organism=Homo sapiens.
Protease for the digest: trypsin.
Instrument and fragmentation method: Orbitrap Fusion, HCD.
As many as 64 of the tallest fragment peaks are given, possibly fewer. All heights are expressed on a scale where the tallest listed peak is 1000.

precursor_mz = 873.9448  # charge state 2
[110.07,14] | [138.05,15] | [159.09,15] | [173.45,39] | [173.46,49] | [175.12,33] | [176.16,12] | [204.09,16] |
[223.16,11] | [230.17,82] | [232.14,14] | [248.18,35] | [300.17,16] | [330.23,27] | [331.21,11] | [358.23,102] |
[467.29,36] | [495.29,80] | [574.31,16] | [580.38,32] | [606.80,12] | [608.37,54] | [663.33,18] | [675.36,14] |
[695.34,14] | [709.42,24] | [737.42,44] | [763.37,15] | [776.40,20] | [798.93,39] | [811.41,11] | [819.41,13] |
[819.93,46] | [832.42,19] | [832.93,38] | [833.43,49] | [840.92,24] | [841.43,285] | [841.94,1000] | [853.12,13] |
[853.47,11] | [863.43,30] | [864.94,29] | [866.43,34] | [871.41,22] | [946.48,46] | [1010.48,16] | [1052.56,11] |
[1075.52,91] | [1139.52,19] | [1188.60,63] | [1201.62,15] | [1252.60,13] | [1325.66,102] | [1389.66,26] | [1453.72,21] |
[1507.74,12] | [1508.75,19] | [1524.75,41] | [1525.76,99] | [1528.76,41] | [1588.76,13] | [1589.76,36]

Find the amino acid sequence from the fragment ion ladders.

The precursor is at m/z 873.9448, its charge is 2+, and its neutral mass is 1745.875 Da.

The y series goes from the C-terminus, and its starting value is water plus a proton (19.018):
y1 175.12: +156.10 = R
y2 232.14: +57.02 = G
y3 331.21: +99.07 = V
y5 574.31: +243.10 = a gap consistent with D + Q, or E + N, or G + W
y6 675.36: +101.05 = T
y7 776.40: +101.04 = T
y8 863.43: +87.03 = S
y9 1010.48: +147.05 = M(+15.99)
y10 1139.52: +129.04 = E
y11 1252.60: +113.08 = L/I
y12 1389.66: +137.06 = H
What is left from the last y ion to MH+: 357.22 = Q with the terminal +229.16

Here is the b series, read from the N-terminus and starting from a proton (1.007):
b1 358.23: +357.22 = Q with the terminal +229.16
b2 495.29: +137.06 = H
b3 608.37: +113.08 = L/I
b4 737.42: +129.05 = E

Putting the steps together: [TMT6plex]-QHLEM[Oxidation]STT<gap 243.10>VGR. This is not a full sequence. L stands for leucine or isoleucine, which have the same mass.

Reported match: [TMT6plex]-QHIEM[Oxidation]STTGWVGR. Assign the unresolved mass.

- GW: calculated 243.101, observed 243.10
Calculated mass 1745.872 Da; observed 1745.875 Da.

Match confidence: 0.99
Peak assignments: y1 = 175.12 | y2 = 232.14 | y3 = 331.21 | y5 = 574.31 | y6 = 675.36 | y7 = 776.40 | y8 = 863.43 | y9 = 1010.48 | y10 = 1139.52 | y11 = 1252.60 | y12 = 1389.66 | y12++ = 695.34 | b1 = 358.23 | b2 = 495.29 | b3 = 608.37 | b4 = 737.42 | y9-CH4SO = 946.48 | y10-CH4SO = 1075.52 | y11-CH4SO = 1188.60 | y12-CH4SO = 1325.66 | y12-CH4SO++ = 663.33 | b5-H2O = 866.43 | b9-H2O++ = 606.80 | a1 = 330.23 | a2 = 467.29 | a3 = 580.38 | a4 = 709.42 | precursor-CH4SO++ = 841.94 | precursor-H2O++ = 864.94 | imm H = 110.07 | imm W = 159.09 | cleaved tag = 230.17